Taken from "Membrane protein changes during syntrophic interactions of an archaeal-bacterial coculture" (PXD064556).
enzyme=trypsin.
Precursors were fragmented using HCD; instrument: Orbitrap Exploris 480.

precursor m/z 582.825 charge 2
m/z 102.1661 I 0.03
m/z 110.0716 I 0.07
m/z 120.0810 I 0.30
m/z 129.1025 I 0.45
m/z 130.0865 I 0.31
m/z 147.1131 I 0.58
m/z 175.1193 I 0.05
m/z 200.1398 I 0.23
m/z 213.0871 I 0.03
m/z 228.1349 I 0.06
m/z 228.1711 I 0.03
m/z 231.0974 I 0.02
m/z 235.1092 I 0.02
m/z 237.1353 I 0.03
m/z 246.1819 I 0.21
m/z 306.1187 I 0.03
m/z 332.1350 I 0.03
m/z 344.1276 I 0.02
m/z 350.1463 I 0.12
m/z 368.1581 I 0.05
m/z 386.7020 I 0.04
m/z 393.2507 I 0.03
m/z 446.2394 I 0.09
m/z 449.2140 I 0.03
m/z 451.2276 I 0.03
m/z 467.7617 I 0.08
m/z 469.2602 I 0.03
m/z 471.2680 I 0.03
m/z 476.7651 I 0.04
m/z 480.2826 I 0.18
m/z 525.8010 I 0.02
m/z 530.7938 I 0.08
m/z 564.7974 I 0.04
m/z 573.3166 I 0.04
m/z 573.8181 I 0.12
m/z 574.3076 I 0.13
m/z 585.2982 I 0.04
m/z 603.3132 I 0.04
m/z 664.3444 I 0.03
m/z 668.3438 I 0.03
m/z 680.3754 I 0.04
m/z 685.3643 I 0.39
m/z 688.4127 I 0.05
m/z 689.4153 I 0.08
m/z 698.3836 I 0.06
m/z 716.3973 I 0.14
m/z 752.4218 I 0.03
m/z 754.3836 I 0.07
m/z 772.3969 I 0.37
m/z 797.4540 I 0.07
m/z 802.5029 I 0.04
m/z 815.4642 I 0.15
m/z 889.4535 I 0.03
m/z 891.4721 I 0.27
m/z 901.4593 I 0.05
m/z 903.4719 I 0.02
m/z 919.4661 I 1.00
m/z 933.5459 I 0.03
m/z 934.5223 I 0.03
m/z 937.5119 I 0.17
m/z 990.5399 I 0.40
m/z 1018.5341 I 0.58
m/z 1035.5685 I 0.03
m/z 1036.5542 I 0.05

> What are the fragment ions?
y1 +K = 147.11 | y2 +V = 246.18 | y3 +F = 393.25 | y4 +S = 480.28 | y8 = 937.51 | y8^2 = 469.26 | y9^2 +I = 525.80 | b2 +NI = 228.13 | b4 +SR = 471.27 | b6 +VD = 685.36 | b7 +S = 772.40 | b7^2 = 386.70 | b8 +F = 919.47 | b9 +V = 1018.53 | y1-H2O = 129.10 | y1-NH3 = 130.09 | y2-H2O = 228.17 | b6-NH3 = 668.34 | b7-H2O = 754.38 | b8-H2O = 901.46 | b8-H2O^2 = 451.23 | a2 = 200.14 | a8 = 891.47 | a9 = 990.54 | precursor-H2O^2 = 573.82 | precursor-NH3^2 = 574.31 | internal SF = 235.11 | imm. F = 120.08

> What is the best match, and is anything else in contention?
NISRVDSFVK (very high, 99%)

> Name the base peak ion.
Peak at m/z 919.4661, assigned b8: the first 8 residues (NISRVDSF), charge 1+.

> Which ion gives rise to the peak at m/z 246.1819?
m/z 246.1819, ion y2, the last 2 residues (VK), charge 1+.

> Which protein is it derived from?
Uncharacterized protein (MMP1498, Q6LX54, Methanococcus maripaludis), residues 249 to 258.